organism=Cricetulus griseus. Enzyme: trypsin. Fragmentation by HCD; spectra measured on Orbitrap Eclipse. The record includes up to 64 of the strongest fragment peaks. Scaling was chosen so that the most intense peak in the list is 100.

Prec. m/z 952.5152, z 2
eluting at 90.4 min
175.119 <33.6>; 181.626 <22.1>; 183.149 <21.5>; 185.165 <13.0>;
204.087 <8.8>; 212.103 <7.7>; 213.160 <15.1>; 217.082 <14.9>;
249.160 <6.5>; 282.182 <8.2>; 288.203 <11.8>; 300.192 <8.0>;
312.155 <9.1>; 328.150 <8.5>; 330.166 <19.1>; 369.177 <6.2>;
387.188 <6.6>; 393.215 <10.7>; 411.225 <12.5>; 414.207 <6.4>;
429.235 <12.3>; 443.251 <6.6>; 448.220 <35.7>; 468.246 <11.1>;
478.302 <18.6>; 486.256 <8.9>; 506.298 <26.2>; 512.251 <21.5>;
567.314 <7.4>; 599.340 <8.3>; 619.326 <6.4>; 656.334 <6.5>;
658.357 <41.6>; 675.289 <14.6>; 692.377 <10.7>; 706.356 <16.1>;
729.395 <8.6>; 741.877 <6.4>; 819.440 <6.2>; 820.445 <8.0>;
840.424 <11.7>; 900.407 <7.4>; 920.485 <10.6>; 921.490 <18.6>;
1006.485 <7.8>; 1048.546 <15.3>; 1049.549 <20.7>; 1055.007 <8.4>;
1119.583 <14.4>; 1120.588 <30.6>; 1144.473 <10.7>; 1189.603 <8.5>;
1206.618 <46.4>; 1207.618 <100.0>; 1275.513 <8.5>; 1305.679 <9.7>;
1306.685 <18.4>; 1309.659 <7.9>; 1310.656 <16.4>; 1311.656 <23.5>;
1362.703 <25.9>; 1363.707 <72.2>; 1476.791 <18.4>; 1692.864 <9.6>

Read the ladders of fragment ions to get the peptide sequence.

Precursor m/z 952.5152, charge 2+, neutral mass 1903.016 Da.

Take water plus a proton (19.018) as the start and read the y series from the C-terminus:
y1 175.119: +156.101 = R
y2 288.203: +113.084 = L/I
y? 619.326: +331.123 = an unassigned stretch
y? 706.356: +87.030 = S
y? 819.440: +113.084 = L/I
y? 920.485: +101.045 = T
y? 1048.546: +128.061 = Q
y? 1119.583: +71.037 = A
y? 1206.618: +87.035 = S
y? 1305.679: +99.061 = V
y? 1362.703: +57.024 = G
Intact peptide (MH+) less the final y ion: 541.32 = an unassigned stretch

b ions, from the N-terminus, starting at a proton (1.007):
b2 213.160: +212.153 = perhaps L/I + V (order unknown)
b3 300.192: +87.032 = S
b4 429.235: +129.043 = E
b6 599.340: +170.105 = perhaps A + V, or G + L/I (order unknown)

Joining the ladders at b 429.235 and y 1362.703: 113.09 = L/I

Putting the steps together: {212.153}SELGVSAQTLS{331.123}LR. This is not a full sequence. I and L are not distinguished.

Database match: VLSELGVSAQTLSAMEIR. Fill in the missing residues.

212.153 = VL (calculated 212.152)
331.123 = AME (calculated 331.120)
Total: 1903.008 Da calculated, 1903.016 Da from the precursor.

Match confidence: 99%
Labelled peaks: 1206.618 y(11); 175.119 y(1); 1362.703 y(13); 330.166 int(LSE); 706.356 y(6); 1048.546 y(9); 213.160 b(2); 1119.583 y(10); 185.165 a(2); 411.225 b(4)-H2O; 429.235 b(4); 288.203 y(2); 920.485 y(8); 1305.679 y(12); 312.155 int(LSE-H2O); 729.395 y(14)-H2O++; 599.340 b(6); 282.182 b(3)-H2O; 300.192 b(3); 387.188 int(SELG); 443.251 int(LSEL); 619.326 y(5); 819.440 y(7)